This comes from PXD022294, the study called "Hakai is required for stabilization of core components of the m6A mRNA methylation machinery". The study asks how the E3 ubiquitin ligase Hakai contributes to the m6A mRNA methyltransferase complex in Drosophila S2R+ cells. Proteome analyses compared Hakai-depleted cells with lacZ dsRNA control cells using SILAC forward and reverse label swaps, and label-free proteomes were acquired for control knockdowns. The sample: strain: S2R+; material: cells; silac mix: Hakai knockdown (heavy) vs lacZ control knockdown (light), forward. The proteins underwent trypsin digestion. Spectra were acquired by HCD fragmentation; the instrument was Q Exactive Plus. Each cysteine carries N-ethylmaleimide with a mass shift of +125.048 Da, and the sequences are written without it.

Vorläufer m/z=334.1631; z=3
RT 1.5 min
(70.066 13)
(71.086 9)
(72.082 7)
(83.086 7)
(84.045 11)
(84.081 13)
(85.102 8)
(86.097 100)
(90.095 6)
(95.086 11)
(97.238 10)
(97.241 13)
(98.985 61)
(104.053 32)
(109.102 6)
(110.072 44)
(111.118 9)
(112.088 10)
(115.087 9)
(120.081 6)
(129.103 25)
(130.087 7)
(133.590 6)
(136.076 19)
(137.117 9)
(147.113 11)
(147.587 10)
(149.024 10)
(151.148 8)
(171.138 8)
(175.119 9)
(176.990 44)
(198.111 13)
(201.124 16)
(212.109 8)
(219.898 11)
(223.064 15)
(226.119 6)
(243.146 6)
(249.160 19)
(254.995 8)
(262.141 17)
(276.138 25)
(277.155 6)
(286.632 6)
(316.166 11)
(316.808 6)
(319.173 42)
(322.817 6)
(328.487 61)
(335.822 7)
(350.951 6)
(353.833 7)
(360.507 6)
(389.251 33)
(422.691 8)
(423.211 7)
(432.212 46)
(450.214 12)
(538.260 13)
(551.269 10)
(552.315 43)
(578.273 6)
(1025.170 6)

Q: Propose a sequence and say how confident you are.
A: {"HREQMGSR": "99%"}

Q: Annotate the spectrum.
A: Imm-E-18 84.045; Imm-M 104.053; Imm-H 110.072; Imm-R-17 112.088; b(2)(2+) 147.587; y(1) 175.119; b(3)(2+) 212.109; b(4)(2+) 276.138; y(3) 319.173; p-17(3+) 328.487; b(3) 423.211; y(7)(2+) 432.212; y(4) 450.214; b(4) 551.269; y(5) 578.273

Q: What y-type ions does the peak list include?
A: y1, y3, y4, y5 and y7.

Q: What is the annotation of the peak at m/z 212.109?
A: m/z 212.109 is assigned as b(3)(2+), that is, the first 3 residues (HRE), charge 2+.

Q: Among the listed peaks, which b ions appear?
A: b2, b3 and b4.